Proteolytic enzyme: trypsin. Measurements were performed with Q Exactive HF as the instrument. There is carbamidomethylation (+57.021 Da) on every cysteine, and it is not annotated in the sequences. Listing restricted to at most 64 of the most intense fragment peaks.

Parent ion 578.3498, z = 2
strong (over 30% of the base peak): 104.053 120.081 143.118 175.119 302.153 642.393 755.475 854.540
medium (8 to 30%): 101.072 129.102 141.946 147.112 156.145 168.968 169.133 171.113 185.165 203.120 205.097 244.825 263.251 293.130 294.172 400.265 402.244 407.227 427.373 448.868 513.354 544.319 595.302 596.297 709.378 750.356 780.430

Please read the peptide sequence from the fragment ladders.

A neutral mass of 1154.685 Da follows from the precursor at m/z 578.3498 with charge 2+.

y series read C-terminus first; origin at water plus a proton (19.018):
y1 175.119: +156.101 = R
y3 400.265: +225.146 = possibly K + P
y4 513.354: +113.089 = L/I
y5 642.393: +129.039 = E
y6 755.475: +113.082 = L/I
y7 854.540: +99.065 = V
What is left from the last y ion to MH+: 301.15 = a stretch of undetermined residues

b-ion series, N-terminus onward, starting at 1.007 (a proton):
b2 171.113: +170.106 = possibly A + V, or G + L/I
b3 302.153: +131.040 = M

These steps get as far as [170.106 Da]MVLEL[225.146 Da]R, leaving the gaps open. Each L may be isoleucine.

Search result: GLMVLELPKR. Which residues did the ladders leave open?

- GL: calculated 170.106, observed 170.106
- PK: calculated 225.148, observed 225.146
Calculated mass 1154.685 Da; observed 1154.685 Da.

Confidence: 0.99
Fragment assignments: [(104.05, "immonium M"), (143.12, "a_2"), (171.11, "b_2"), (175.12, "y_1"), (302.15, "b_3"), (400.27, "y_3"), (513.35, "y_4"), (642.39, "y_5"), (755.48, "y_6"), (854.54, "y_7")]